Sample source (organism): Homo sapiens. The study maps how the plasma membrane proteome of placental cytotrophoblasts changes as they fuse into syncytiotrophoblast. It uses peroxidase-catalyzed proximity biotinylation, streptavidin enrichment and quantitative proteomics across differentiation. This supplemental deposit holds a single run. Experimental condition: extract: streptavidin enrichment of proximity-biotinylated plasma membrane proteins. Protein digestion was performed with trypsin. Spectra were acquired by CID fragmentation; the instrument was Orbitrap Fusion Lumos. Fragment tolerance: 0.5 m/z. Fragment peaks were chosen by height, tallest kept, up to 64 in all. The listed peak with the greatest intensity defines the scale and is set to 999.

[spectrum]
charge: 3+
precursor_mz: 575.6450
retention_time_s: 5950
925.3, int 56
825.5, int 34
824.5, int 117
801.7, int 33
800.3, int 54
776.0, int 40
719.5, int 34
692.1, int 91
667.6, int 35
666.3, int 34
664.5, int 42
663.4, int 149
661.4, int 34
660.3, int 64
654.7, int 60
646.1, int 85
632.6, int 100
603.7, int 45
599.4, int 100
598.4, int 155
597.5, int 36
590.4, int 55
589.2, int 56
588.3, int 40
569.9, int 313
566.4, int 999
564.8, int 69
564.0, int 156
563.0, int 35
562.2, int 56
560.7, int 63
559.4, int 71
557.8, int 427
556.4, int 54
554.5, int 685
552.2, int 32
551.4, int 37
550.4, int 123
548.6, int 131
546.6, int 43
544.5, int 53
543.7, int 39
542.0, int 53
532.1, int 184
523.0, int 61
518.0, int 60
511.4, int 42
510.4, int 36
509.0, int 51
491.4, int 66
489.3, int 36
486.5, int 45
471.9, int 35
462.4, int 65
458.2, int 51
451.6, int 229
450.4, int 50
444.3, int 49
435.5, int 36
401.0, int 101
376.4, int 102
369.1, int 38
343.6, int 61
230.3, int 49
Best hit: (+229.16)-LPASPETHLDM(+15.99)LR
Estimated confidence: secure
Monoisotopic mass: 1723.9130 Da; Precursor error: +0.1 ppm; Intensity explained: 28%; Cleavages seen: 9 of 12; Protein match: Receptor tyrosine-protein kinase erbB-2 (ERBB2, P04626); Protein's organism: Homo sapiens; Observed mass: 1723.913 Da; Stretches of unproven order: P2-A3, P5-E6, M11-L12
Identified fragments:
y6++: 401.0
y7++: 451.6
b3: 511.4
b8++ or y4-H2O: 532.1
y4: 550.4
y4 M+1: 551.4
p-H2O+++: 569.9
b4: 598.4
b10++: 646.1
y5: 663.4
y5 M+1: 664.5
y12++: 692.1
b12++: 776.0
y6: 800.3
b6: 824.5
b6 M+1: 825.5